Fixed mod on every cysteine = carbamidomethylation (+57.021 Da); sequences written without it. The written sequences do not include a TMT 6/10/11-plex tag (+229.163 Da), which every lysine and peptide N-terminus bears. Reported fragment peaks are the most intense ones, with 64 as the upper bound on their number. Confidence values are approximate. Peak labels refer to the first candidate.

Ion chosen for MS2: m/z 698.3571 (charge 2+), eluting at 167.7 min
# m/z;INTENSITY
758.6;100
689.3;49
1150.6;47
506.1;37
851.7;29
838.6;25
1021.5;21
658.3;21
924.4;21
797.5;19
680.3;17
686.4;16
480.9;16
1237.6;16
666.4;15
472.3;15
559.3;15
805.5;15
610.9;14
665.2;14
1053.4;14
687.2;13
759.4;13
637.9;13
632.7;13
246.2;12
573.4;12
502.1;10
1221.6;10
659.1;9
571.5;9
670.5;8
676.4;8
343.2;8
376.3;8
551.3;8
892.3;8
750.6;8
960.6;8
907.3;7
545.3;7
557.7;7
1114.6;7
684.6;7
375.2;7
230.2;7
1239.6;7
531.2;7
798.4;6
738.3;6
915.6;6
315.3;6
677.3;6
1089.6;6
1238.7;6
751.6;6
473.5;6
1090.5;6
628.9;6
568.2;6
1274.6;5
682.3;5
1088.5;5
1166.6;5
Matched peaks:
* 689.3 = precursor-H2O^2
* 1150.6 = b7
* 1021.5 = b6
* 658.3 = b3
* 924.4 = y7
* 472.3 = b2
* 805.5 = b4
* 1053.4 = y8
* 246.2 = y2
* 1221.6 = b8
* 659.1 = b3 iso1
* 343.2 = b1
* 375.2 = y3
* 738.3 = y6
* 315.3 = a1
Peptide: LEWFSEEAR - high
Modified residues: only the fixed ones
Mass error: -2.6 ppm
Explained intensity: 30%
Backbone bonds with an ion: 7 of 8
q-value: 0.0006
From protein: Succinate-semialdehyde dehydrogenase, mitochondrial (Aldh5a1, P51650)
Residues: 152-160
Species: Rattus norvegicus
Peptide ends: one end was not made by the enzyme

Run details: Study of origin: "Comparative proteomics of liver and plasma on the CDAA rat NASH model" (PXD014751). The biological material was derived from Rattus norvegicus. Protease used: trypsin. Run on Orbitrap Fusion Lumos, fragmented with CID. Low-resolution MS/MS; allow 0.5 m/z on fragment masses.